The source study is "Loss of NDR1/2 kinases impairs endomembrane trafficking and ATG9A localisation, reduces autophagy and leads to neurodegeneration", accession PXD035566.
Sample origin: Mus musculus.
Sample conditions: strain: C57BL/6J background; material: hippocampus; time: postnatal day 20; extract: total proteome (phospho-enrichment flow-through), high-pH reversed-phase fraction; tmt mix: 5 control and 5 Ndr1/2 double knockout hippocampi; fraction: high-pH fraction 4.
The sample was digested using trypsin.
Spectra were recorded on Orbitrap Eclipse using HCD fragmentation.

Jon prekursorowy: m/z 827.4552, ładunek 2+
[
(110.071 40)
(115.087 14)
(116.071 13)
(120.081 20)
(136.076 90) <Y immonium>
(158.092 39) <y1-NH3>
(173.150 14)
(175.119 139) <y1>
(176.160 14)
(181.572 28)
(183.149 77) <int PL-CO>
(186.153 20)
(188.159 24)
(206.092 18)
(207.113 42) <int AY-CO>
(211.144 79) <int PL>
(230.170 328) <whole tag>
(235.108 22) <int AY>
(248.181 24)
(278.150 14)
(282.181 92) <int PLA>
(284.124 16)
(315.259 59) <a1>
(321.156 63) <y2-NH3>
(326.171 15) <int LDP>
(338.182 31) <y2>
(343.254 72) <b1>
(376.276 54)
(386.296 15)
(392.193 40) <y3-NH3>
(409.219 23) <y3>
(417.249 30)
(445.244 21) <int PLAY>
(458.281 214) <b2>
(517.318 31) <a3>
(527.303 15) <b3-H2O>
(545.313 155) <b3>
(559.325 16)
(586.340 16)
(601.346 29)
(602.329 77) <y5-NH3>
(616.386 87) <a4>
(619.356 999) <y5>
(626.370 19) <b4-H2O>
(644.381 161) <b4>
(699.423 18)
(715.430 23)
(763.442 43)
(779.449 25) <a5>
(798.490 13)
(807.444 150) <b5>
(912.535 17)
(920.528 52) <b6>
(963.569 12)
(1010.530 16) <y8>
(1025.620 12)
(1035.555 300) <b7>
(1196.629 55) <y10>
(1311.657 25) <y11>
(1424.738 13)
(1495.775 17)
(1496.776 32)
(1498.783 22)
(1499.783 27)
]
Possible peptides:
1. (tmt)-LDSVYLDPLAYR (confidence 99%)
Mods: a TMT 6/10/11-plex tag on the N-terminus
Molecular formula: C74[13C]4H121N16[15N]O22
Monoisotopic mass: 1652.8977 Da
Intensity explained: 84%
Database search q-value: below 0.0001
From protein: Gasdermin-E (Gsdme, Q9Z2D3)
Residues: 250-261
Neutral mass: 1652.896 Da